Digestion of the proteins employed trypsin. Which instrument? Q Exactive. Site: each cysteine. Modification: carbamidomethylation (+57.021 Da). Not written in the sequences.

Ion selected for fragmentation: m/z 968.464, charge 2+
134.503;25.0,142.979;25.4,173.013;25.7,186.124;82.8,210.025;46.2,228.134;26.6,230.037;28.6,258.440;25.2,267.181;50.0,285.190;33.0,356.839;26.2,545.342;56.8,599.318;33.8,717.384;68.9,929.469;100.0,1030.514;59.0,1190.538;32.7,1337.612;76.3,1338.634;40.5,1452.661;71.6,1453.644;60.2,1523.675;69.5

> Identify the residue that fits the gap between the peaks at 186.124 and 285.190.
That is a gap of 99.066, so it matches valine (V) (residue mass 99.068).

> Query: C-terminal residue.
R, that is, arginine.

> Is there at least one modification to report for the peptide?
None to report.

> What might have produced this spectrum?
GKVQADFCTPDGDLVTGR (0.99)

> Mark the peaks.
ion	m/z
y9	929.469
b2	186.124
y12	1337.612
y13	1452.661
y14	1523.675
y7	717.384
y10	1030.514
y5	545.342
b3-18	267.181
b6	599.318
b3	285.190
y11	1190.538
int. VQ	228.134

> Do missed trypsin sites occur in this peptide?
1 missed, following K2.

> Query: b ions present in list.
b2, b3 and b6.

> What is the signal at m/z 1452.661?
m/z 1452.661: y13, the last 13 residues (DFCTPDGDLVTGR), charge 1+.

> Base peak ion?
The ion y9 gives the peak at m/z 929.469; it corresponds to the last 9 residues (PDGDLVTGR), charge 1+.